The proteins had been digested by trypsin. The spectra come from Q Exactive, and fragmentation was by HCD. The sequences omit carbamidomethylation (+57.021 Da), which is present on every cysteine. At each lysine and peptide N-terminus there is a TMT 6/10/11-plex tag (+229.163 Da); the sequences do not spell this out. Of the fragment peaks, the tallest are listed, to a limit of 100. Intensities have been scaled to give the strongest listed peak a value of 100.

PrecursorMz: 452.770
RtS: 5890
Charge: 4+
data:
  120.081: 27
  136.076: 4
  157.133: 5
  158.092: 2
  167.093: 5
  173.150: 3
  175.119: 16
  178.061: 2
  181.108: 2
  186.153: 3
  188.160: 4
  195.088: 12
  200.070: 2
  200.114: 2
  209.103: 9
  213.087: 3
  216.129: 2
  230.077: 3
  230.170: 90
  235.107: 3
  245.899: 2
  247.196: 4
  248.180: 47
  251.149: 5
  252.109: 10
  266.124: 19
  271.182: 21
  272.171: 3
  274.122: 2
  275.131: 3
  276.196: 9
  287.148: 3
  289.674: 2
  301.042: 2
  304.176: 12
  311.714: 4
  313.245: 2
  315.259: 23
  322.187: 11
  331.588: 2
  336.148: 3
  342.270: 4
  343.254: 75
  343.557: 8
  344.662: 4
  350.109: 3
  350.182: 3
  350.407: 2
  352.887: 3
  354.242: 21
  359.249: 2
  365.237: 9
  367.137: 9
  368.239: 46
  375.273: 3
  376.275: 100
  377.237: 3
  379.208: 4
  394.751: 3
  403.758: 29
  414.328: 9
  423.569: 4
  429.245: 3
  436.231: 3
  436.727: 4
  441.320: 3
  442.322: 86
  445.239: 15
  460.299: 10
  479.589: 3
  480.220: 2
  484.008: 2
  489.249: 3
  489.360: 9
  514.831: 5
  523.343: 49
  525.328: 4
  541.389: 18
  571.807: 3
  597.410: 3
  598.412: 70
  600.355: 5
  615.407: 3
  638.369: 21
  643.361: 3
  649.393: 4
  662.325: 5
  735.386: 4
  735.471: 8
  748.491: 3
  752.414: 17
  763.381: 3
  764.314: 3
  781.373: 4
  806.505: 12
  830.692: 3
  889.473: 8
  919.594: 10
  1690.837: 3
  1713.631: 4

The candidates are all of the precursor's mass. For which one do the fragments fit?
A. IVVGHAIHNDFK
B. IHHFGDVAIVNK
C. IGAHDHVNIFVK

A = IVVGHAIHNDFK.

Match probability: 0.99
What each peak is:
376.275: y1
523.343: y2
638.369: y3
752.414: y4
889.473: y5
445.239: y5++
343.254: b1
442.322: b2
541.389: b3
598.412: b4
735.471: b5
368.239: b5++
806.505: b6
403.758: b6++
919.594: b7
460.299: b7++
352.887: b8+++
643.361: b10++
429.245: b10+++
359.249: y1-NH3
735.386: y4-NH3
436.231: y5-H2O++
436.727: y5-NH3++
394.751: b6-H2O++
315.259: a1
414.328: a2
167.093: int GH-CO
181.108: int HA-CO
195.088: int GH
209.103: int HA
230.077: int ND
251.149: int IH
252.109: int HN
266.124: int GHA
322.187: int HAI
367.137: int HND
379.208: int GHAI
480.220: int IHND
120.081: F immonium
230.170: cleaved tag